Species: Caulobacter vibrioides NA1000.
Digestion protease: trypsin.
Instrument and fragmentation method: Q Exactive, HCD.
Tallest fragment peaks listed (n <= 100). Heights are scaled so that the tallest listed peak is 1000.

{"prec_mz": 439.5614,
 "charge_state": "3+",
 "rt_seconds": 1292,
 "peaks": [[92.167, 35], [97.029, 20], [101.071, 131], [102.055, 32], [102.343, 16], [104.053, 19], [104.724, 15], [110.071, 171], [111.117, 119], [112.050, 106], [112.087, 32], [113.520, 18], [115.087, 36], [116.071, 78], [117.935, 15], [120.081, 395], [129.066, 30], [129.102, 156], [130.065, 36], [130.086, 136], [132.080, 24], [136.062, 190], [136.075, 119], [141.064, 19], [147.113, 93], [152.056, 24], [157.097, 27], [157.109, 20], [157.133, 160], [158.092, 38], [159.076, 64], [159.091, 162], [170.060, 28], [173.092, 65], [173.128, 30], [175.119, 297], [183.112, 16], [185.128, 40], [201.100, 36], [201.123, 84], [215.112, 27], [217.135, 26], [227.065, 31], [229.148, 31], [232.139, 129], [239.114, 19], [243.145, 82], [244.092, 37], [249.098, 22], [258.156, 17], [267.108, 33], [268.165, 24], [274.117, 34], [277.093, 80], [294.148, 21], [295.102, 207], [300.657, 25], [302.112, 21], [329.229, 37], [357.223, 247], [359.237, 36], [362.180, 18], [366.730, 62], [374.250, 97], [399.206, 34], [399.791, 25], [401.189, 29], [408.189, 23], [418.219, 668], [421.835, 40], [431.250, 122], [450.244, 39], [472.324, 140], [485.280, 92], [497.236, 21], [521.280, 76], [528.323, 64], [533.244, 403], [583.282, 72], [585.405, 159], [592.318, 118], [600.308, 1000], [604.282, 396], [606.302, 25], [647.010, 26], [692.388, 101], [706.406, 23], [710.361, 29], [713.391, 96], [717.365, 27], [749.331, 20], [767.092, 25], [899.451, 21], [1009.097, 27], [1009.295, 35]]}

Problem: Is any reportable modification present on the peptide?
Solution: The answer is no.

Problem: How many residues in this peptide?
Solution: 11 residues.

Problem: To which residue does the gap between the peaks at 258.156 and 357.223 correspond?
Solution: The peaks are 99.067 apart, matching valine (V) with residue mass 99.068.

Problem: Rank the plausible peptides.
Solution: RTVQDLADWGR
Confidence: secure

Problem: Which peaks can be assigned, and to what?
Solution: 101.071 (Q immonium); 112.087 (R-NH3 immonium); 157.109 (y1-H2O); 157.133 (int. LA-CO); 158.092 (y1-NH3); 159.091 (W immonium); 173.128 (int. TV-CO); 175.119 (y1); 183.112 (int. TV-H2O); 185.128 (int. LA); 201.100 (y3-NH3^2); 201.123 (int. TV); 215.112 (y2-NH3); 232.139 (y2); 243.145 (b4^2); 244.092 (int. QD); 258.156 (b2); 274.117 (int. DW-CO); 300.657 (b5^2); 302.112 (int. DW); 329.229 (a3); 357.223 (b3); 401.189 (y3-NH3); 408.189 (y7-NH3^2); 418.219 (y3); 485.280 (b4); 533.244 (y4); 583.282 (b5-NH3); 600.308 (b5); 604.282 (y5); 713.391 (b6); 717.365 (y6); 899.451 (b8)

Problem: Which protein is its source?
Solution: 3'(2'),5'-bisphosphate nucleotidase CysQ (cysQ, A0A0H3CCK9), residues 6 to 16.

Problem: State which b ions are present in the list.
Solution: b2, b3, b4, b5, b6 and b8.